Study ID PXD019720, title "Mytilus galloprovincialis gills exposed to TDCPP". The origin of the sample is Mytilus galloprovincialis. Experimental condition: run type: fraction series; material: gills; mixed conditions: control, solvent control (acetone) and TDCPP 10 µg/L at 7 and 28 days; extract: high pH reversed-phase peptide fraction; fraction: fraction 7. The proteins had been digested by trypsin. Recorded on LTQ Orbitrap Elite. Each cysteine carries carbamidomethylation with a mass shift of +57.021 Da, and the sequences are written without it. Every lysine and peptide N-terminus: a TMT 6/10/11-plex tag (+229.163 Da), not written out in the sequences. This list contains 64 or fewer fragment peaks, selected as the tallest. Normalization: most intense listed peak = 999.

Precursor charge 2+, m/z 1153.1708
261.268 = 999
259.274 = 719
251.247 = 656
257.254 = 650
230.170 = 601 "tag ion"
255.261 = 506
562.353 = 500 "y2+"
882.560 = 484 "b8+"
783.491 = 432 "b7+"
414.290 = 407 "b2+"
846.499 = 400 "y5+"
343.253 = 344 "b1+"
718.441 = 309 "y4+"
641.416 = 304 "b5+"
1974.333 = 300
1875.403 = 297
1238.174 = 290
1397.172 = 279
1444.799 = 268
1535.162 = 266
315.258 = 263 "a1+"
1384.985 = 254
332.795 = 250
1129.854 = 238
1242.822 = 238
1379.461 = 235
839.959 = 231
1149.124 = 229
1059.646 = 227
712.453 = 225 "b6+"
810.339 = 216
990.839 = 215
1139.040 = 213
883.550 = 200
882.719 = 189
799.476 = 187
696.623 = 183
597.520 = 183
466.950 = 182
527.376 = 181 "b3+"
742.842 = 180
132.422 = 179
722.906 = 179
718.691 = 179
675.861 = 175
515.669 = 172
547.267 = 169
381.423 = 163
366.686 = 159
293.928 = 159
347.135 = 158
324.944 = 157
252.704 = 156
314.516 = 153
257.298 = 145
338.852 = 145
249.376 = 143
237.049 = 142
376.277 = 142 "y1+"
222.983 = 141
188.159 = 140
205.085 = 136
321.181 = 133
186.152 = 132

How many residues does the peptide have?
Peptide length = 18 residues.

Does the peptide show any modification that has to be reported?
No modification to report.

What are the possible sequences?
LAIGGAAVYVTVDQGVWK
Certainty: secure, 99%